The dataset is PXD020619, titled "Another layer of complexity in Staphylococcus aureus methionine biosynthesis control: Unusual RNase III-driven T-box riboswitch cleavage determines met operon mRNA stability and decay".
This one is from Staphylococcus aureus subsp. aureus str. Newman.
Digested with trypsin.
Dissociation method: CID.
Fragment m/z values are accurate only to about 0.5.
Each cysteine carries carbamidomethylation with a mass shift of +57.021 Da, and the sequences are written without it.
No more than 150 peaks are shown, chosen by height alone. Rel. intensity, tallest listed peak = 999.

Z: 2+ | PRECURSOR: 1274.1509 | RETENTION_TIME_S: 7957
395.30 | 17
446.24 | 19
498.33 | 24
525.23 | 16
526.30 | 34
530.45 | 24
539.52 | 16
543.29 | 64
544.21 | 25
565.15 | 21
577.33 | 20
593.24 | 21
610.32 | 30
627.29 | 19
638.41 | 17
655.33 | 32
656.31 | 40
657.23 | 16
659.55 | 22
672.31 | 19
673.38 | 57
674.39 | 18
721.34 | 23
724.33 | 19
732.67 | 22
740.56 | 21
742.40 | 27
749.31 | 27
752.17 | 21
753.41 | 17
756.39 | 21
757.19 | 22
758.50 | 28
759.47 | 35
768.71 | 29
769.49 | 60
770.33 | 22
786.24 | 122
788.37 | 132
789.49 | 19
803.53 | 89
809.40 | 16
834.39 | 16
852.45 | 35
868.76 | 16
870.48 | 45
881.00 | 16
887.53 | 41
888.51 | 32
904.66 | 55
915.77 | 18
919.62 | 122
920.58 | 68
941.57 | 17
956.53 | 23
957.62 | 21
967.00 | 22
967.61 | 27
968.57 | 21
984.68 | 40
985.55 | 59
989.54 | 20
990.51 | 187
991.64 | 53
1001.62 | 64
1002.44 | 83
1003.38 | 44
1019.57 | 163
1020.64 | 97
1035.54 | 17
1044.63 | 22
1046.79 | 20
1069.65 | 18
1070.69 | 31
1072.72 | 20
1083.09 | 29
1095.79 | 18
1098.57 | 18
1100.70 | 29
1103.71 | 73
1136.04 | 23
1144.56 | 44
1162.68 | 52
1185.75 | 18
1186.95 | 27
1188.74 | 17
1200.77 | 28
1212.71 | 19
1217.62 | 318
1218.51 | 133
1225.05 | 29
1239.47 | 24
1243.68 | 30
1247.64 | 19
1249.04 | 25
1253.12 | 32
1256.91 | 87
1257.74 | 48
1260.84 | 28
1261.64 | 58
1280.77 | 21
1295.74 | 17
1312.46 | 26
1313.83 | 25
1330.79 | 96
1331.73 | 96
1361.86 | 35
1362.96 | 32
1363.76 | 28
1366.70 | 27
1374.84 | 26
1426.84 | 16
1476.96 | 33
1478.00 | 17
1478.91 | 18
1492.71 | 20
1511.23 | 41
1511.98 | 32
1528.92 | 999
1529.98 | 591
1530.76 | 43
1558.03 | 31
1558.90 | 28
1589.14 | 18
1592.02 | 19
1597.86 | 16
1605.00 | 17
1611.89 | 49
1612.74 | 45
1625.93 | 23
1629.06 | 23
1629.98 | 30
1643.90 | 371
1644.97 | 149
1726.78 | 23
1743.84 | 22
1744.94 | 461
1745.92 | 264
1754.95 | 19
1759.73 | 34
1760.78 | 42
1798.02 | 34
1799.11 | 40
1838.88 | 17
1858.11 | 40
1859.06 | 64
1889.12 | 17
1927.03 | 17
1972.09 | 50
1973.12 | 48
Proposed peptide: FISNNNITDPTLNLAMEEYVLK[+8.0142]
Confidence: 0.99
Mods: a heavy SILAC label on K22
Molecular formula: C107[13C]6H179N25[15N]2O37S
Monoisotopic mass: 2546.2818 Da
Explained intensity: 61%
Backbone bonds with an ion: 11 of 21
From protein: Lipoate--protein ligase 1 (SAV1028, A0A0H3JR16)
Location: 3-24
Measured neutral mass: 2546.287 Da
Ions assigned:
- y(4), 530.45
- y(5) +E, 659.55
- y(6) +E, 788.37
- y(7) +M, 919.62
- y(8) +A, 990.51
- y(9) +L, 1103.71
- y(13), 1528.92
- y(14) +D, 1643.90
- y(15) +T, 1744.94
- y(16) +I, 1858.11
- y(17) +N, 1972.09
- b(7), 803.53
- b(8) +T, 904.66
- b(9) +D, 1019.57
- b(14), 1558.03
- b(15) +A, 1629.06
- y(14)-18, 1625.93
- b(6)-17, 673.38
- b(7)-17, 786.24
- b(8)-17, 887.53
- b(9)-18, 1001.62
- b(9)-17, 1002.44
- b(15)-17, 1611.89
- y(10) or b(11), 1217.62
- y(11) or b(12), 1330.79
- b(6)-17 M+1, 674.39
- y(6) M+1, 789.49
- y(7) M+1, 920.58
- b(9)-17 M+1, 1003.38
- b(9) M+1, 1020.64
- y(13) M+1, 1529.98
- b(14) M+1, 1558.90
- b(15)-17 M+1, 1612.74
- y(14) M+1, 1644.97
- y(15) M+1, 1745.92
- y(17) M+1, 1973.12